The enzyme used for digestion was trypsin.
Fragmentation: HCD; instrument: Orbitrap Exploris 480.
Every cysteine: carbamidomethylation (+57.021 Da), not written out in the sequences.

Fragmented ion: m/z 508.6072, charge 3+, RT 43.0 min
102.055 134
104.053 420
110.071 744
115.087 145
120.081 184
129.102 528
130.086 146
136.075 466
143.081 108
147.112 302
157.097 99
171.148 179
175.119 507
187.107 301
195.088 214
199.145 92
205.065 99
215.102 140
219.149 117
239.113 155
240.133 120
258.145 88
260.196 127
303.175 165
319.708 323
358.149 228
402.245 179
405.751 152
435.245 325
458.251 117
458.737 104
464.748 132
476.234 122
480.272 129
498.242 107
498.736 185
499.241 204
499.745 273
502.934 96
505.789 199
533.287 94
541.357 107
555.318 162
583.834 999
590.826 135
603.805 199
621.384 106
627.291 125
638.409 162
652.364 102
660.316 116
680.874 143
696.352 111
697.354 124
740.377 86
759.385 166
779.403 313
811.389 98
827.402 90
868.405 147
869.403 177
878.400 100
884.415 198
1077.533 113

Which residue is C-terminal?
Arginine, written R.

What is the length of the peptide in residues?
A total of 14 residues.

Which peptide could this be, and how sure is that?
YGHGVAEATPPIRR
How sure: 99%

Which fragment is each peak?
[(175.12, "y1"), (541.36, "y4"), (638.41, "y5"), (319.71, "y5^2"), (405.75, "y7^2"), (505.79, "y9^2"), (555.32, "y10^2"), (583.83, "y11^2"), (652.36, "y12^2"), (435.25, "y12^3"), (680.87, "y13^2"), (358.15, "b3"), (621.38, "y5-NH3"), (502.93, "parent-NH3^3"), (102.06, "imm(E)"), (110.07, "imm(H)"), (136.08, "imm(Y)")]